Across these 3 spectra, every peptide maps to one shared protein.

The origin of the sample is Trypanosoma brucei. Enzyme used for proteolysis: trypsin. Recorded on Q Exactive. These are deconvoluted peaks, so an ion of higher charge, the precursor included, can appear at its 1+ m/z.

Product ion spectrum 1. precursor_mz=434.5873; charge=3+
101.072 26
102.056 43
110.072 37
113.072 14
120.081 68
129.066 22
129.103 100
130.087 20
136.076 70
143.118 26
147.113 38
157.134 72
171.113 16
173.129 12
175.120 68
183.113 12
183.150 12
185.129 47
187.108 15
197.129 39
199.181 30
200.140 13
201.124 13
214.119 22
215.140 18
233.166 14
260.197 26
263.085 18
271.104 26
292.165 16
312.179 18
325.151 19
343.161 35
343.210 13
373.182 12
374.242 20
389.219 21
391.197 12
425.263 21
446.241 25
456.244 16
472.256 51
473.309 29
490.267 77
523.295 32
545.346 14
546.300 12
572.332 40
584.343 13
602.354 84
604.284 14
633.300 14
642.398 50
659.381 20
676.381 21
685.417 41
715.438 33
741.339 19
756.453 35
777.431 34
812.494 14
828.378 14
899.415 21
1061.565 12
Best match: KYPTPLEVNIK
Probability: 99%
Assignments:
102.056: imm(E)
129.103: y1-18
130.087: y1-17
136.076: imm(Y)
147.113: y1
260.197: y2
292.165: b2
325.151: internal EVN-18
343.161: internal EVN
374.242: y3
389.219: b3
456.244: b8-17(2+)
472.256: b4-18
473.309: y4
490.267: b4
584.343: y5-18
602.354: y5
715.438: y6
812.494: y7

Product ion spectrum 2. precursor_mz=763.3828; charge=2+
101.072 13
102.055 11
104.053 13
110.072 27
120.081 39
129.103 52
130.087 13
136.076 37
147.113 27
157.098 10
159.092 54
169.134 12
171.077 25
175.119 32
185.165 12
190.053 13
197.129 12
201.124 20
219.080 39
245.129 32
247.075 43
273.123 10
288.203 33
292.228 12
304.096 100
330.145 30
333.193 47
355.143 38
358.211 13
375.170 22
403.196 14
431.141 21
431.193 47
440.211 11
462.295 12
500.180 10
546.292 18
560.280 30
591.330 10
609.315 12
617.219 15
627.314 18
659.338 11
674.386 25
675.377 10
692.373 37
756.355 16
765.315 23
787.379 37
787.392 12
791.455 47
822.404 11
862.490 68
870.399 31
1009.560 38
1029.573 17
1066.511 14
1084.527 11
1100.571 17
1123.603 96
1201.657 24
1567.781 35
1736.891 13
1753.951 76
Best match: DMGVNFAVTETTIK
Probability: 99%
Assignments:
102.055: imm(E)
104.053: imm(M)
120.081: imm(F)
129.103: y1-18
130.087: y1-17
147.113: y1
219.080: a2
247.075: b2
304.096: b3
462.295: y4
500.180: b5-17
591.330: y5
791.455: y7
862.490: y8
1009.560: y9
1123.603: y10

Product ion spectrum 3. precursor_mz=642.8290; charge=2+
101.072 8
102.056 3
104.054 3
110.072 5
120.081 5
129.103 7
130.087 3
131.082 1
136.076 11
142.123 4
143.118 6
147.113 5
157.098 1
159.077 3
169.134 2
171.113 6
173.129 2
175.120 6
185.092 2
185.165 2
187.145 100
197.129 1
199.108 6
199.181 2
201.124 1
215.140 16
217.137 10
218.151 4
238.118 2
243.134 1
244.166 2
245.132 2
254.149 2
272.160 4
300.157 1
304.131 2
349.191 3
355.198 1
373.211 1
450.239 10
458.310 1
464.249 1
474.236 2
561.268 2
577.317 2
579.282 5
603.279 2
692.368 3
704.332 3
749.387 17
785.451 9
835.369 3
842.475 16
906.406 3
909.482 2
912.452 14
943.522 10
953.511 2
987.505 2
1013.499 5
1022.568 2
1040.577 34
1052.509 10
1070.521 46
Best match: TIGTYGLETMAK
Probability: 99%
Assignments:
102.056: imm(E)
104.054: imm(M)
129.103: y1-18
130.087: y1-17
131.082: internal GT-28
136.076: imm(Y)
143.118: internal IG-28
147.113: y1
159.077: internal GT
171.113: internal IG
187.145: a2
197.129: b2-18
201.124: y2-17
215.140: b2
218.151: y2
243.134: internal LE
244.166: a3
254.149: b3-18
272.160: b3
300.157: internal GLE
304.131: internal TMA
349.191: y3
355.198: b4-18
373.211: b4
450.239: y4
561.268: y5-18
579.282: y5
692.368: y6
749.387: y7
912.452: y8
1013.499: y9
1052.509: y10-18
1070.521: y10

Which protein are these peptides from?
Ubiquitin-like 1-activating enzyme E1A (Tb09.211.3610, Q38DE8).

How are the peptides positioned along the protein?
TIGTYGLETMAK (75-86), DMGVNFAVTETTIK (128-141), KYPTPLEVNIK (839-849).

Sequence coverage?
37 of 1214 residues (3%).